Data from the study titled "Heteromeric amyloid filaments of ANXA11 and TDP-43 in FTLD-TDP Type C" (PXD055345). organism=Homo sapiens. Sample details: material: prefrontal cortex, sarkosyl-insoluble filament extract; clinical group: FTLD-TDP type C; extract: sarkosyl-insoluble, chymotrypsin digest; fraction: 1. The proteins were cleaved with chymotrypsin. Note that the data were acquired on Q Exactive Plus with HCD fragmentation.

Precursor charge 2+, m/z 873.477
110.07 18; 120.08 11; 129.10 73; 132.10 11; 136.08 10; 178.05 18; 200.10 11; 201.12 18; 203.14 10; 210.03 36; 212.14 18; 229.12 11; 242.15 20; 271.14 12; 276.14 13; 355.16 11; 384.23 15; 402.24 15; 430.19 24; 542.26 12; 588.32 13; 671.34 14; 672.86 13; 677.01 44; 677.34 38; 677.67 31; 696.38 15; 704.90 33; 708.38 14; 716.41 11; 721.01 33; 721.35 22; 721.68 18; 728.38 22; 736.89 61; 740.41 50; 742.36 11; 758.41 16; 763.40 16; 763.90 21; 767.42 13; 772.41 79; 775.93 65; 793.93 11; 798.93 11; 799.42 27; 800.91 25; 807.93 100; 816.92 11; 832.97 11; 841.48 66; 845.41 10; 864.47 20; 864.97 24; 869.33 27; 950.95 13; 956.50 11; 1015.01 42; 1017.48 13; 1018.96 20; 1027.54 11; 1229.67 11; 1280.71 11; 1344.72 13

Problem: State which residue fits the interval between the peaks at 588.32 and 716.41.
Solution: Gap 128.09: lysine (K), residue mass 128.09.

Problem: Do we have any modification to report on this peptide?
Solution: Yes, specifically oxidation on M2.

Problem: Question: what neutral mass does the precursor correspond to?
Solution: With 1.00728 as the proton mass, (m/z − 1.00728) × 2 = 1744.939 Da.

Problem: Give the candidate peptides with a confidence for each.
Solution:
  KM(ox)QLAKKEEELQAAL - confident

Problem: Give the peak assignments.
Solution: y1 132.10; y2 203.14; b2-CH4SO 212.14; int(QAA) 271.14; b2 276.14; y4-H2O 384.23; y4 402.24; b5 588.32; b11++ 672.86; b6 716.41; b12-NH3++ 728.38; b12++ 736.89; b13-H2O++ 763.40; b13-NH3++ 763.90; b13++ 772.41; b14-H2O++ 798.93; b14-NH3++ 799.42; y14-NH3++ 800.91; b14++ 807.93; precursor-CH4SO++ 841.48; precursor-H2O++ 864.47; precursor-NH3++ 864.97; y11 1229.67; b11-CH4SO 1280.71; b11 1344.72

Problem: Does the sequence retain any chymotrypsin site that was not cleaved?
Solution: 2, located after L4 and L11.

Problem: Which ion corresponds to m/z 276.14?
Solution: The peak at m/z 276.14 is b2: the first 2 residues (KM), charge 1+.

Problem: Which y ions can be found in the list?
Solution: y1, y2, y4 and y11.